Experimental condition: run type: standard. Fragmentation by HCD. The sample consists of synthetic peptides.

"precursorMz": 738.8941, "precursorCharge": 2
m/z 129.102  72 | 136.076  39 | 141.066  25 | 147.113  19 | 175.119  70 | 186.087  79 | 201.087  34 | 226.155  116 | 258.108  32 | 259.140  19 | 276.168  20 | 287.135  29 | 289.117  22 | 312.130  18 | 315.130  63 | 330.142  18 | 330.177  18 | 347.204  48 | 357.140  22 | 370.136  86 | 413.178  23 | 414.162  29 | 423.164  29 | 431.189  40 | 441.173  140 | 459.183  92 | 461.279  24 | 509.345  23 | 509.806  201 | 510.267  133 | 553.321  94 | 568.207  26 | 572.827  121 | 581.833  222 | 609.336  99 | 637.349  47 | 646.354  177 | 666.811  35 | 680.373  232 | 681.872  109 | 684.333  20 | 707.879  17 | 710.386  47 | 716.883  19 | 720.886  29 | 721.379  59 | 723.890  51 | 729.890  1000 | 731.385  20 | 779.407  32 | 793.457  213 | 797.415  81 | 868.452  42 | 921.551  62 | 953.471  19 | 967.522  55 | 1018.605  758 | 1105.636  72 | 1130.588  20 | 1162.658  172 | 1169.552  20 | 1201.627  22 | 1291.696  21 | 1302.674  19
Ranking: {"GGAEGSPKLAVYATR": "very high"}
Elemental formula: C64H105N19O21; Precursor mass error: +0.3 ppm; Matched intensity: 88%; Measured neutral mass: 1475.774 Da; Stretches of unproven order: none
Ion assignments: {"immonium Y": 136.076, "y1+": 175.119, "b3+": 186.087, "int AE": 201.087, "int PK": 226.155, "int GAE": 258.108, "y2-NH3+": 259.140, "y2+": 276.168, "a4+": 287.135, "b4+": 315.130, "y3-NH3+": 330.177, "y3+": 347.204, "a6+": 431.189, "b6-H2O+": 441.173, "b6+": 459.183, "y8++": 461.279, "int PKLAV": 509.345, "y9++": 509.806, "y4+": 510.267, "y10++": 553.321, "y11-H2O++": 572.827, "y11++": 581.833, "y5+": 609.336, "y12-H2O++": 637.349, "y12++": 646.354, "y6+": 680.373, "y13++": 681.872, "b8+": 684.333, "y14++": 710.386, "precursor-H2O++": 729.890, "b9-H2O+": 779.407, "y7+": 793.457, "b9+": 797.415, "b10+": 868.452, "y8+": 921.551, "b11+": 967.522, "y9+": 1018.605, "y10+": 1105.636, "b12+": 1130.588, "y11+": 1162.658, "b13+": 1201.627, "y12+": 1291.696, "b14+": 1302.674}